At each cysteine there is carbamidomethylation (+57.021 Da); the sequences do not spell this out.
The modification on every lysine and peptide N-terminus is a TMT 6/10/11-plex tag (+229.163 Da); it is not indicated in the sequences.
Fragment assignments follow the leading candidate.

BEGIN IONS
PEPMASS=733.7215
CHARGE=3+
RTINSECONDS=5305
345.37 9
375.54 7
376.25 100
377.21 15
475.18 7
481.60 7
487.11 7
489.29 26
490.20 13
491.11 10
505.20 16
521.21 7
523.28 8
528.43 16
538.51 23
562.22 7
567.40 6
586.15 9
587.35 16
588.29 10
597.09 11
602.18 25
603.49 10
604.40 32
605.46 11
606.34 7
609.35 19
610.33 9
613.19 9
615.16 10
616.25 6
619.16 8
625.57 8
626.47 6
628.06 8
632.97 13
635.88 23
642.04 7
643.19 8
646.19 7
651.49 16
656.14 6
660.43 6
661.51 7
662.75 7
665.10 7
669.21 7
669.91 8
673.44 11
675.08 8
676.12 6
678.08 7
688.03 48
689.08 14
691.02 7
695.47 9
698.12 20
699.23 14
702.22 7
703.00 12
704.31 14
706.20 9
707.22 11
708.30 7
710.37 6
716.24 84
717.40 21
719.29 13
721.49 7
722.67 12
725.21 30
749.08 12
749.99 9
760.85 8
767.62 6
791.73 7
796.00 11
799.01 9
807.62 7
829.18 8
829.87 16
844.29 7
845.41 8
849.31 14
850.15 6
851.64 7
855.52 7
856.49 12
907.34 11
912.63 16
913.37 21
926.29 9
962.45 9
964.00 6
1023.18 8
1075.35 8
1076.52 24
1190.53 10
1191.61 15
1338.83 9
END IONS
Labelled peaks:
m/z 376.25: y1 +K
m/z 489.29: y2 +L
m/z 604.40: y3 +D
m/z 505.20: y6++ +FEE
m/z 587.35: b3 +DLE
m/z 702.22: b4 +D
m/z 849.31: b5 +F
m/z 962.45: b6 +L
m/z 538.51: b7++ +L
m/z 1190.53: b8 +D
m/z 912.63: b13++
m/z 845.41: y5-NH3
m/z 377.21: y1 isotope
m/z 605.46: y3 isotope
m/z 850.15: b5 isotope
Putative peptide: DLEDFLLDFEEDLK, firm
Modifications: only the fixed ones
Formula: C95[13C]8H157N17[15N]2O33
Calculated mass: 2198.1400 Da
Explained intensity: 24%
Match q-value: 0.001
Source protein: Leucine-rich repeat-containing G-protein coupled receptor 5 (LGR5, O75473)
Location: 521-534
Taxon: Homo sapiens
Measured neutral mass: 2198.143 Da

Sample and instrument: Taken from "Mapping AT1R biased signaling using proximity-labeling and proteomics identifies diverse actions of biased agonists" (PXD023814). Sampled organism(s): Homo sapiens. The sample: material: cells (streptavidin-enriched proximity-labeled proteins); genotype: doxycycline-inducible AT1R-APEX overexpression; extract: biotin-streptavidin enrichment; method: TMT multiplexed labeling, Orbitrap. enzyme=trypsin. Tandem mass spectra were obtained by CID. Fragments were measured at unit resolution, so match them within 0.5 m/z.